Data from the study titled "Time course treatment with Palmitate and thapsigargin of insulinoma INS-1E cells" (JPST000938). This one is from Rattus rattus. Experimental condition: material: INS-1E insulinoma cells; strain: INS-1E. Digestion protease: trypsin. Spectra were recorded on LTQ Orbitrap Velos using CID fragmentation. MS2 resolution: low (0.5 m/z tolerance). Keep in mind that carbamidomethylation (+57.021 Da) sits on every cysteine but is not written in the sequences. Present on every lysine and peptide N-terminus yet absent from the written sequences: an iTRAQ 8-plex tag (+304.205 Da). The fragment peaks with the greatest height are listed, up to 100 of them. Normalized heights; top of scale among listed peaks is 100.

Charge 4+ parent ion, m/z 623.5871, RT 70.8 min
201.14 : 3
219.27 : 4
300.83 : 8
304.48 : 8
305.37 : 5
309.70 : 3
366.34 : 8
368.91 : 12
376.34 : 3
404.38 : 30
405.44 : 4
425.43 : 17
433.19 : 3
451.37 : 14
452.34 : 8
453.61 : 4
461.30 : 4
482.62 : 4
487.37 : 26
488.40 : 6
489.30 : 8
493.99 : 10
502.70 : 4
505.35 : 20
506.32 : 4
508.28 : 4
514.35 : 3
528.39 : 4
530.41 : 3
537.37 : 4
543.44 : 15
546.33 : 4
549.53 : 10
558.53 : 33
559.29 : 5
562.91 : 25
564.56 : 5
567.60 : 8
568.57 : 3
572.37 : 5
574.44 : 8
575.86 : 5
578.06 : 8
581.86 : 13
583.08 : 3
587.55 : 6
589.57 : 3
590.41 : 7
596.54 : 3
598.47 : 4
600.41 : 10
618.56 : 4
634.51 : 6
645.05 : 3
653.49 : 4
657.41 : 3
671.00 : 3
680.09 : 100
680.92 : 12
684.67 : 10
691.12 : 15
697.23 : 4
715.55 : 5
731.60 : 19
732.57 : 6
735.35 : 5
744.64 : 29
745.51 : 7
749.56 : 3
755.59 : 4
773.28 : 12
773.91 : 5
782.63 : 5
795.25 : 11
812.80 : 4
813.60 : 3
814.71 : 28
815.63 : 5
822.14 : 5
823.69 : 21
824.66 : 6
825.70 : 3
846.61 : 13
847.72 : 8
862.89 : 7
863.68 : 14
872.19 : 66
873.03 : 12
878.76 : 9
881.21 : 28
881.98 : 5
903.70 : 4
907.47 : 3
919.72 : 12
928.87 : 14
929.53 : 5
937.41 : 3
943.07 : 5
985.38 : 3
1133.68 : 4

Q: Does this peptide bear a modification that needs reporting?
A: None to report.

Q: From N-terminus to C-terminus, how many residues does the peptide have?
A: 16 amino acid residues.

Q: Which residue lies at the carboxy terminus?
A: Arginine, written R.

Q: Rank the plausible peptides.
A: VTLLDGTEFSCDLEKR, probability 99%

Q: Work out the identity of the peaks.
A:
ion	m/z
y8++	680.09
y12-H2O++	872.19
b8-H2O++	558.53
b1+	404.38
y9++	744.64
y11-H2O++	814.71
y12++	881.21
b2-H2O+	487.37
y6++	562.91
y11++	823.69
b2+	505.35
b4+	731.60
y4++	425.43
b5+	846.61
y3++	368.91
y10++	795.25
y11+++	549.53
b3-H2O+	600.41
b10++	684.67
b13++	878.76
b8++	567.60
y2++	304.48
b5+ iso1	847.72
b2-H2O+ iso1	488.40
b4+ iso1	732.57
b8+	1133.68
b2+ iso1	506.32
b1+ iso1	405.44
b6+	903.70
b3+	618.56
a1+	376.34

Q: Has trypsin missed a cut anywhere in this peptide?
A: 1, on the C-terminal side of K15.

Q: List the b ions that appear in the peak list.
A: b1, b2, b3, b4, b5, b6, b8, b10 and b13.

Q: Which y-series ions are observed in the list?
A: y2, y3, y4, y6, y8, y9, y10, y11 and y12.